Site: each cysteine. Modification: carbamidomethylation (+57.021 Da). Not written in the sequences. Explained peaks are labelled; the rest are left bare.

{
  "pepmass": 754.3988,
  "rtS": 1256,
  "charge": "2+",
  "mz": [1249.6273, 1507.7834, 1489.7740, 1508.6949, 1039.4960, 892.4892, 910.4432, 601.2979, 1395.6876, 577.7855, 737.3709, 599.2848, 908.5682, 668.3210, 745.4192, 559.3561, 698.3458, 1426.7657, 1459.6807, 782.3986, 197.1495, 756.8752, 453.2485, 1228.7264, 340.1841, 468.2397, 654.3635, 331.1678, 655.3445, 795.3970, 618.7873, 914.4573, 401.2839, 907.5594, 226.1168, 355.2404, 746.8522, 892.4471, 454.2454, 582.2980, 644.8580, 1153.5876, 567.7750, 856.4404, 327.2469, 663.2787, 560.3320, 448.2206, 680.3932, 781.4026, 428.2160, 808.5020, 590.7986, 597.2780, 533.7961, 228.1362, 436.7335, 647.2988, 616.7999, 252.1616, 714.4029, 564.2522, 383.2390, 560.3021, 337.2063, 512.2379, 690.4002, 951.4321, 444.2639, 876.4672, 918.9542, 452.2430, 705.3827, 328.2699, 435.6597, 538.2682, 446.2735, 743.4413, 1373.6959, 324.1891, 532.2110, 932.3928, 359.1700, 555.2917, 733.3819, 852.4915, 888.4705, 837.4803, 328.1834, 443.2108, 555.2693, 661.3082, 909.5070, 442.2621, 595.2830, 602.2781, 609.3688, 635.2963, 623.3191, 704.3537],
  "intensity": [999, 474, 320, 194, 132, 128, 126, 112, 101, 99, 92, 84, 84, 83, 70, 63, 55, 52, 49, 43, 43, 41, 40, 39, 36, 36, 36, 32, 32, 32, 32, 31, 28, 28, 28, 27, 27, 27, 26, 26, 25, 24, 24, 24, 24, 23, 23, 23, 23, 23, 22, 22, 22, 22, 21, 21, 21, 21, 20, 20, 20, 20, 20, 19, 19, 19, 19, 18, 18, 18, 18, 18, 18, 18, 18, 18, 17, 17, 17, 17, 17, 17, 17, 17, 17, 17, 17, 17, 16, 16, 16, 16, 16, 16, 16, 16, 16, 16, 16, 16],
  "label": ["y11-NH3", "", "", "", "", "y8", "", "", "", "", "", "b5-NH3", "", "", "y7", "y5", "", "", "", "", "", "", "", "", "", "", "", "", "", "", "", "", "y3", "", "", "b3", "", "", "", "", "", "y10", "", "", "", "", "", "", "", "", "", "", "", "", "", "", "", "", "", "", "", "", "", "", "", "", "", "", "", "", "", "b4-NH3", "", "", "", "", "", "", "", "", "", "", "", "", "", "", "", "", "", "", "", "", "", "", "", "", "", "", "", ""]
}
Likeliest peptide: QLLNM[Oxidation]FGEGTLLR
How sure: 0.90
Mass error: -2.3 ppm | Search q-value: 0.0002 | Neutral mass: 1506.783 Da | Order not shown by the fragments: Q1-L3, N4-M5, G7-E8, G9-T10, L11-R13

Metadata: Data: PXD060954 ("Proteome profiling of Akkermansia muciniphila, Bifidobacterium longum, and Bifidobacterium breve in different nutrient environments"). Species of origin: Akkermansia muciniphila ATCC BAA-835. Conditions of this sample: strain: ATCC BAA-835; treatment: monoculture; medium: BHI base medium; material: cell pellet; time: 24 h. The digesting enzyme was trypsin. Instrument | timsTOF Pro.